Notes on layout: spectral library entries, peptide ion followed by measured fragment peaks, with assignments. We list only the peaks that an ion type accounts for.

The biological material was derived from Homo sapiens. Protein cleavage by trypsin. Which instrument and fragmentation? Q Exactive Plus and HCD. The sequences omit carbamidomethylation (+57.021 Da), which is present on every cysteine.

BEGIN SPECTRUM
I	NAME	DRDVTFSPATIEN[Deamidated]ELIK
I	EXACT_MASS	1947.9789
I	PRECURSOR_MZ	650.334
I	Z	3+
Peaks
102.055(1582) (immonium E)
120.081(10000) (immonium F)
129.102(4255) (y(1)-H2O+)
130.086(2308) (y(1)-NH3+)
141.101(2164) (PA-CO internal)
147.113(3694) (y(1)+)
169.096(2754) (PA internal)
187.144(1633) (y(3)++)
215.138(1885) (TI internal)
235.107(4578) (b(4)-NH3++)
260.195(2832) (y(2)+)
270.144(1511) (PAT internal)
358.159(2023) (IEN[Deamidated] internal)
587.276(4128) (b(5)+)
617.355(2300) (y(5)+)
734.344(5815) (b(6)+)
746.390(4429) (y(6)+)
803.359(5122) (b(7)-H2O+)
821.376(8755) (b(7)+)
960.522(4290) (y(8)+)
1031.544(1998) (y(9)+)
1072.504(2107) (b(10)-H2O+)
1128.603(3535) (y(10)+)
END SPECTRUM
P(correct): 0.95

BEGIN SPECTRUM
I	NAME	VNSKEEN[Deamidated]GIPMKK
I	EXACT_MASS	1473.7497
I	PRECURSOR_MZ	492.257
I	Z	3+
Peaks
102.055(849) (immonium E)
129.102(10000) (y(1)-H2O+)
130.086(2124) (y(1)-NH3+)
147.113(2717) (y(1)+)
214.119(846) (b(2)+)
252.154(2131) (y(4)++)
257.197(895) (y(2)-H2O+)
275.208(2820) (y(2)+)
357.196(1930) (PMK internal)
406.248(1205) (y(3)+)
503.301(9609) (y(4)+)
673.410(640) (y(6)+)
687.326(779) (b(6)+)
688.347(1028) (y(12)++)
859.379(1545) (b(8)+)
1046.519(901) (y(9)+)
END SPECTRUM
P(correct): 0.98

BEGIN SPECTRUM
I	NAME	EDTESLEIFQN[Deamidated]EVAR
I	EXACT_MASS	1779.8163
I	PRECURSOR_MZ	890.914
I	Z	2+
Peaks
102.055(2664) (a(1)+)
175.119(3066) (y(1)+)
213.087(1587) (TE-H2O internal)
227.066(1331) (b(2)-H2O+)
231.098(3147) (TE internal)
243.135(1305) (LE internal)
245.076(3318) (b(2)+)
246.156(2227) (y(2)+)
318.129(1571) (a(3)+)
328.113(3120) (b(3)-H2O+)
330.168(2025) (ESL internal)
345.222(2607) (y(3)+)
346.125(1630) (b(3)+)
457.159(1744) (b(4)-H2O+)
474.267(8848) (y(4)+)
544.191(1409) (b(5)-H2O+)
589.289(7695) (y(5)+)
657.274(1342) (b(6)-H2O+)
717.351(3291) (y(6)+)
804.331(1422) (b(7)+)
864.418(10000) (y(7)+)
977.512(6299) (y(8)+)
1088.517(1547) (y(9)-H2O+)
1106.543(6255) (y(9)+)
1219.617(2712) (y(10)+)
1306.657(2235) (y(11)+)
END SPECTRUM
P(correct): 0.99